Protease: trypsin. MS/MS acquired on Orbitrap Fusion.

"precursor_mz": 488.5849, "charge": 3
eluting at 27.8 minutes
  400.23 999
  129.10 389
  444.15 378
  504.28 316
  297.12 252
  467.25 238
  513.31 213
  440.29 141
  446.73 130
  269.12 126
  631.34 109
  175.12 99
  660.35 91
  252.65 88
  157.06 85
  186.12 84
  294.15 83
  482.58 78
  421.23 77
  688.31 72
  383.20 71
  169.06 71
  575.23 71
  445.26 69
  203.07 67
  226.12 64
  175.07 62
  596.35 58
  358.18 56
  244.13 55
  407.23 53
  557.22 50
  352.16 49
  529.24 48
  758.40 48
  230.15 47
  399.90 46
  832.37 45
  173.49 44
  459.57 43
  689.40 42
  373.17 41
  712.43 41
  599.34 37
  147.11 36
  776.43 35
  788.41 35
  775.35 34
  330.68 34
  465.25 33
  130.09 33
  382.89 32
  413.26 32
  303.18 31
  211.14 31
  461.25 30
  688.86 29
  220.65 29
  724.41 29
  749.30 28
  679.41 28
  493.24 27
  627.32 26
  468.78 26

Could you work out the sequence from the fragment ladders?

Precursor record: m/z 488.5849 | charge 3+ | neutral mass 1462.733 Da.

Stepping through the y ions from the C-terminus, beginning from water plus a proton (19.018):
y1 147.11: +128.09 = K
y2 294.15: +147.04 = M(+15.99)
y3 407.23: +113.08 = L/I
y4 504.28: +97.05 = P
y6 689.40: +185.12 = tentatively G + K, order unknown
y7 776.43: +87.03 = S
Delta (MH+ - last y): 687.31 = an unassigned stretch

Beginning at a proton (1.007), read the b ions from the N-terminus:
b2 203.07: +202.06 = tentatively A + M, or C + V, or D + S, order unknown
b ion 575.23: +372.16 = maybe W + W
b ion 688.31: +113.08 = L/I
b ion 775.35: +87.04 = S
b ion 832.37: +57.02 = G

Across the two ladders, b 832.37 to the complement of y 504.28: 128.10 = K

Combined: [202.06][372.16]LSGKPLM[Oxidation]K. These steps give only the mass of each gap. Mass does not tell L from I, so L stands for either.

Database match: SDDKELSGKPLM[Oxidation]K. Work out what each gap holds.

SD weighs 202.059, for the gap of 202.06.
DKE weighs 372.164, for the gap of 372.16.
Its calculated mass is 1462.734 Da, and the precursor gives 1462.733.

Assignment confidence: 0.99
Assigned peaks:
147.11  y1
294.15  y2
407.23  y3
504.28  y4
252.65  y4++
689.40  y6
776.43  y7
445.26  y8++
382.89  y10+++
631.34  y11++
421.23  y11+++
688.86  y12++
459.57  y12+++
203.07  b2
575.23  b5
688.31  b6
775.35  b7
832.37  b8
129.10  y1-H2O
130.09  y1-NH3
230.15  y2-CH4SO
440.29  y4-CH4SO
220.65  y4-CH4SO++
712.43  y7-CH4SO
413.26  y8-CH4SO++
599.34  y11-CH4SO++
557.22  b5-H2O
175.07  a2
467.25  parent-CH4SO+++
482.58  parent-H2O+++
358.18  int. PLM[Oxidation]
373.17  int. DKE